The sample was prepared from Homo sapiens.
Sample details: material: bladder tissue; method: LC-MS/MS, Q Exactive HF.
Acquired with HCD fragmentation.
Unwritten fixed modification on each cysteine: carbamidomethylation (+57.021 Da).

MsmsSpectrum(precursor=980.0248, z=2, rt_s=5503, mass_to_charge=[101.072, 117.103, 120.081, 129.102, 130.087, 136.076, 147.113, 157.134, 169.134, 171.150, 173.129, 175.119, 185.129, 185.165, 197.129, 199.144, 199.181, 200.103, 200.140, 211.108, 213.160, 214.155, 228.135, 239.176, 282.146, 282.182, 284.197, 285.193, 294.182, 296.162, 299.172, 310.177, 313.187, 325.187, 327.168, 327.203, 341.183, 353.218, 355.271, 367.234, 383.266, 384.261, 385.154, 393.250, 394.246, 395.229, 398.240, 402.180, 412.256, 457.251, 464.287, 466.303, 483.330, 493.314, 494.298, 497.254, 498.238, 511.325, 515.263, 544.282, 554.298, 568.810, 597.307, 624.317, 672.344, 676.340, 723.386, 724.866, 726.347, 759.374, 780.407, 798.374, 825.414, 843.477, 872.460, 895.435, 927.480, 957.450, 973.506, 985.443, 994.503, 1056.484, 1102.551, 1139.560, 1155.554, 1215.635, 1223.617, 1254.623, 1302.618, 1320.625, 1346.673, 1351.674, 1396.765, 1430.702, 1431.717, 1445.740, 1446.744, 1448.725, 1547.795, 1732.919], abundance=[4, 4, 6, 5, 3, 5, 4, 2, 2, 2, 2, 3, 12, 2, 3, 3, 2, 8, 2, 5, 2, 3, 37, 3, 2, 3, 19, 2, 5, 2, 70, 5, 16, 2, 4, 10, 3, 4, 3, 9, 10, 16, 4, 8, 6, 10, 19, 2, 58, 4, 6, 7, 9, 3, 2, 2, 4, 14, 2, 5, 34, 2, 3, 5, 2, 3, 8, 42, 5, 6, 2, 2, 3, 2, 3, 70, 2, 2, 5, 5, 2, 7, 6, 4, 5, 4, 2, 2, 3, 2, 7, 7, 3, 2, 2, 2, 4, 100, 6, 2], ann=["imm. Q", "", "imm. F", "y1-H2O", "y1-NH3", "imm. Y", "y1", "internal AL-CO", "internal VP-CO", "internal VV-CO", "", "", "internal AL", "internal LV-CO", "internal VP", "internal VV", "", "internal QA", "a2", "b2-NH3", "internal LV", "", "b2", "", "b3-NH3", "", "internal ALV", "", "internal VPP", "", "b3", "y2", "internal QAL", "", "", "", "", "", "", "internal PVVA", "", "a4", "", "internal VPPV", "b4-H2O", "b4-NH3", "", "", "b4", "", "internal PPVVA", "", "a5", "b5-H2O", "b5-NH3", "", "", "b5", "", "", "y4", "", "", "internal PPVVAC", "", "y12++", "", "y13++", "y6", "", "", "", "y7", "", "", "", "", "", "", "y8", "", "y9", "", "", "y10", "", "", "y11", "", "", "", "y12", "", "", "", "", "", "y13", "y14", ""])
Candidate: VQALVPPVVACVGDPFYK
Confidence in the match: 99%
Alternative assignments: n/a
Formula: C92H143N21O24S; Mass error: +0.8 ppm; Bonds covered: 14 of 17; Source protein: Cullin-associated NEDD8-dissociated protein 1 (CAND1, Q86VP6); Organism: Homo sapiens; Observed mass: 1958.035 Da